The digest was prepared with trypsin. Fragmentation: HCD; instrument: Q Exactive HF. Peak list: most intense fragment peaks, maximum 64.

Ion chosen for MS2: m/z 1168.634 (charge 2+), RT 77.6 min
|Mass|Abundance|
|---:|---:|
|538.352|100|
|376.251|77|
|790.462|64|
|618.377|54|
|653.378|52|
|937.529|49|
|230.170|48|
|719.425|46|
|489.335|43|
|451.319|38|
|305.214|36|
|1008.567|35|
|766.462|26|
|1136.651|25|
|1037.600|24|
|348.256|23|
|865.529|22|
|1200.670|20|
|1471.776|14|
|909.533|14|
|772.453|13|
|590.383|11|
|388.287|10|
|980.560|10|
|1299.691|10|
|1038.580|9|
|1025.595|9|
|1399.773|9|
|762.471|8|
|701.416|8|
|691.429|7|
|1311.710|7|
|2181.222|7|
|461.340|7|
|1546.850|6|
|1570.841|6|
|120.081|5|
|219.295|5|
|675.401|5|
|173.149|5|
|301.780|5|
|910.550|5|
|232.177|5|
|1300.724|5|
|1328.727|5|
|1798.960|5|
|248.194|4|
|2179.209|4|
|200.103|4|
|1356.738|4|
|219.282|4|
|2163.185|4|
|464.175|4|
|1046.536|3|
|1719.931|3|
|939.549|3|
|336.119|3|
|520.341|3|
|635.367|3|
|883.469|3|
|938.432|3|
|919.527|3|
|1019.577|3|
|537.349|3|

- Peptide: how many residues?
  It contains 16 residues.

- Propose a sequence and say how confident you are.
  (tmtpro)-ALETAFAQYGDVIDSK(tmtpro)
Probability: 99%
Runners-up: none

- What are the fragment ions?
  imm. F: 120.081
internal AQ: 200.103
tag ion: 305.214
internal YGD: 336.119
a1+: 348.256
b1+: 376.251
y1+: 451.319
a2+: 461.340
internal QYGD: 464.175
b2+: 489.335
y2-H2O+: 520.341
y2+: 538.352
a3+: 590.383
b3+: 618.377
y3-H2O+: 635.367
y3+: 653.378
a4+: 691.429
b4-H2O+: 701.416
b4+: 719.425
a5+: 762.471
y4+: 766.462
b5-H2O+: 772.453
b5+: 790.462
y5+: 865.529
a6+: 909.533
b6-H2O+: 919.527
b6+: 937.529
y6+: 980.560
b7+: 1008.567
y7-H2O+: 1019.577
b9+: 1299.691

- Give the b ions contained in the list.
  b1, b2, b3, b4, b5, b6, b7 and b9.

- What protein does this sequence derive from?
  Glycine-rich RNA-binding protein 7 (RBG7, Q03250), residues 23 to 38; the same sequence is also encoded elsewhere (other genes: 4).

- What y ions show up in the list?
  y1, y2, y3, y4, y5 and y6.